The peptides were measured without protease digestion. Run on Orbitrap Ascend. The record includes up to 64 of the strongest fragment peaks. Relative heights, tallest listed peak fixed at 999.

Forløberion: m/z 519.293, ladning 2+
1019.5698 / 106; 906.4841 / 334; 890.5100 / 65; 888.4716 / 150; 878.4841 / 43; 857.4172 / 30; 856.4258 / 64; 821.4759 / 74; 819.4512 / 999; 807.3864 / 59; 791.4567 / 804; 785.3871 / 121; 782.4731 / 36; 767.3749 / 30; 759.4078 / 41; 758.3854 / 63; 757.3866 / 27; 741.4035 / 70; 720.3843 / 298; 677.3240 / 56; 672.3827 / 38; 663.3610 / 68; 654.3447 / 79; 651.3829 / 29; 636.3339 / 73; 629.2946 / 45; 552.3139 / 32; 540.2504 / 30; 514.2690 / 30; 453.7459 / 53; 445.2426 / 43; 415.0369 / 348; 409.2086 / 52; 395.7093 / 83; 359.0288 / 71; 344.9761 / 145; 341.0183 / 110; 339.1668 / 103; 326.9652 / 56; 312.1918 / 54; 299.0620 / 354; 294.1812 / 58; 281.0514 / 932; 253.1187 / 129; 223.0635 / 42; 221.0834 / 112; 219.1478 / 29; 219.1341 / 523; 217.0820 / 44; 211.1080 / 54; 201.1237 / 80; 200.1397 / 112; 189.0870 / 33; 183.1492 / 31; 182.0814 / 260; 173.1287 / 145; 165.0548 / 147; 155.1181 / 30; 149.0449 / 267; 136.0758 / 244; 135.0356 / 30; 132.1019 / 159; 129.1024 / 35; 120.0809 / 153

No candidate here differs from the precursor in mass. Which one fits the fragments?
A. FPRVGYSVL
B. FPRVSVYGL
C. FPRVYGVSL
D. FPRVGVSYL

Option C. How many b and y ions match? 5 for A, 4 for B, 8 for C and 4 for D.

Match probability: 98%
Explained peaks: F immonium 120.08 | y1 132.10 | Y immonium 136.08 | y2-H2O 201.12 | y2 219.13 | b8^2 453.75 | b5 663.36 | internal PRVYGV 672.38 | b6 720.38 | a7 791.46 | b7 819.45 | a8 878.48 | b8-H2O 888.47 | y8 890.51 | b8 906.48